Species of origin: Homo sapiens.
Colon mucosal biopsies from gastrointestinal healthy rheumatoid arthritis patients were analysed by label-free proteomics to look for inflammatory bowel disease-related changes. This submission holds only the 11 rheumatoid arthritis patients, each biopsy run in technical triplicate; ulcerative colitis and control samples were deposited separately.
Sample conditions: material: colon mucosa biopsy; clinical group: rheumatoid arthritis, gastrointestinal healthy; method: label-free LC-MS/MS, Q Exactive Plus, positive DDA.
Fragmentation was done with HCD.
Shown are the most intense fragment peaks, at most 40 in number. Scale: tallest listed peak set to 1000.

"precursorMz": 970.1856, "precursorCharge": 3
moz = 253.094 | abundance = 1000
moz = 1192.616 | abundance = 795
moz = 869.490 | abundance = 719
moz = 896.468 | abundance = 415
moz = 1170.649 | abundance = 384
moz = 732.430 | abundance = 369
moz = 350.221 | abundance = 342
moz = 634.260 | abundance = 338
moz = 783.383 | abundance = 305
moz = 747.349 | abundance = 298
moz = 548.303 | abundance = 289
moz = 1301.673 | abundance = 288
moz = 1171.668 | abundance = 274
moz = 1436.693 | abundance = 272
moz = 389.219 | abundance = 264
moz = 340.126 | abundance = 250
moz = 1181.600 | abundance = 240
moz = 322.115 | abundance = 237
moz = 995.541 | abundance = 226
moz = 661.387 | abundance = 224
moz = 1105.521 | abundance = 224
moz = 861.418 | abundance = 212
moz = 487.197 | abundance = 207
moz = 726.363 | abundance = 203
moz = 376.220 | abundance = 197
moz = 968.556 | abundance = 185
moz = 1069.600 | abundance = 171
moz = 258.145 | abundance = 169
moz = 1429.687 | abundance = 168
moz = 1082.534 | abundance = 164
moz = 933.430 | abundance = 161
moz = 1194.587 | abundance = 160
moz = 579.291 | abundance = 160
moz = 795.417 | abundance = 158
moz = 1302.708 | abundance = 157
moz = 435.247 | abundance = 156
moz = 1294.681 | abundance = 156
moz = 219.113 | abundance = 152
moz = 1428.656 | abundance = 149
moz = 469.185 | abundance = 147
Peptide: LAKVIHDN(+0.98)FGIVEGLMTTVHAITATQK, 70%; or LAKVIHDNFGIVEGLMTTVHAITATQK with an M+1 precursor, 15%
Protein match: Glyceraldehyde-3-phosphate dehydrogenase (GAPDH, P04406)
Taxon: Homo sapiens
Precursor neutral mass: 2907.535 Da
Explained peaks (best match): 258.145 [y2-NH3]; 350.221 [internal VIH]; 376.220 [y3]; 435.247 [y8 2+]; 548.303 [y5]; 661.387 [y6]; 732.430 [y7]; 869.490 [y8]; 968.556 [y9]; 1069.600 [y10]; 1170.649 [y11]; 1192.616 [y22 2+]; 1301.673 [y12]